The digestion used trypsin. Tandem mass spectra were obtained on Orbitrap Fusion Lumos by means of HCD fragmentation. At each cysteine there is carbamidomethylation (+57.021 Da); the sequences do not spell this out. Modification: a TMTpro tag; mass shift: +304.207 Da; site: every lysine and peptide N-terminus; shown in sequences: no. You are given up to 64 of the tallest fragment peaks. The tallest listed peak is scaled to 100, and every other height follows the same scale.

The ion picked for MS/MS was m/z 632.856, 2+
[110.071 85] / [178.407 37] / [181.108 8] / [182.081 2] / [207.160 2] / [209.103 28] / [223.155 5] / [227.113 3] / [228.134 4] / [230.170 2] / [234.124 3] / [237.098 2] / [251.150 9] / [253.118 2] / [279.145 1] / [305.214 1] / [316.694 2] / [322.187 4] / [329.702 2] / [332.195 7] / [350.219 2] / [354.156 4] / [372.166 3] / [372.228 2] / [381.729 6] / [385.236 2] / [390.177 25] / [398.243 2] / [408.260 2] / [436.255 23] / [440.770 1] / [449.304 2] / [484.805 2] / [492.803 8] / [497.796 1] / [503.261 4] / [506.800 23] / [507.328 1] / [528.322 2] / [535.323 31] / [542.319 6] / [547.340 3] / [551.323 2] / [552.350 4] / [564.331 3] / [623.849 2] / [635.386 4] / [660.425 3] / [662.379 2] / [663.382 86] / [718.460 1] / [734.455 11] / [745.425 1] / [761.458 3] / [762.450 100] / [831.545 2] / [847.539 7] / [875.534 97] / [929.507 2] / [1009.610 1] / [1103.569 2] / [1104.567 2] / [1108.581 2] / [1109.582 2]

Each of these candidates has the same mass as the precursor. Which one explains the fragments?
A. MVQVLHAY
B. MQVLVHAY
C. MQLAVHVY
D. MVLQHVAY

Best fit: A
Matched b and y ions: 11 for A, 8 for B, 3 for C and 6 for D.

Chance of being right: 99%
Assignments: 182.081 y1; 253.118 y2; 390.177 y3; 503.261 y4; 436.255 b1; 535.323 b2; 663.382 b3; 762.450 b4; 875.534 b5; 506.800 b6++; 542.319 b7++; 372.166 y3-H2O; 745.425 b4-NH3; 497.796 b6-H2O++; 408.260 a1; 507.328 a2; 635.386 a3; 734.455 a4; 847.539 a5; 623.849 parent-H2O++; 181.108 internal-HA-CO; 209.103 internal-HA; 223.155 internal-LH-CO; 228.134 internal-VQ; 251.150 internal-LH; 322.187 internal-LHA; 350.219 internal-VLH; 110.071 imm. H; 305.214 whole tag